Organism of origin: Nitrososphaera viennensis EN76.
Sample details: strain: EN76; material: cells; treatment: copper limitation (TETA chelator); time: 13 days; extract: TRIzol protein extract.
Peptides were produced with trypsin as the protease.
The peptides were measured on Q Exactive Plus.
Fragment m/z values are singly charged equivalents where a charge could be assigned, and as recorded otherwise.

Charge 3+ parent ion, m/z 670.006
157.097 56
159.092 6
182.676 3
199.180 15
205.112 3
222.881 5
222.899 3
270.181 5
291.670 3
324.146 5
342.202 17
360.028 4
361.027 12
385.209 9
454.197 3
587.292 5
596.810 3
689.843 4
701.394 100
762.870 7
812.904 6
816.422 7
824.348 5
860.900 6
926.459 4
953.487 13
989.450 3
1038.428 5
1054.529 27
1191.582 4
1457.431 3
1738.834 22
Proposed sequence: [Carbamyl]-LLDVFWHTHDPTTLNR
ID confidence: highly likely, 90%
Calculated mass: 2006.9963 Da
Matched intensity: 72%
Bonds covered: 9 of 15
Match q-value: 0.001
Source protein: Peptide methionine sulfoxide reductase MsrA (msrA, A0A060HLH1)
Residues: 71-86
Observed mass: 2006.996 Da
Labelled peaks: [(157.097, "b1"), (159.092, "imm. W"), (270.181, "b2"), (324.146, "internal-WH"), (385.209, "b3"), (587.292, "y10-H2O++"), (701.394, "y6"), (762.870, "y12++"), (816.422, "y7"), (926.459, "y15++"), (953.487, "y8"), (1054.529, "y9"), (1191.582, "y10"), (1738.834, "y14")]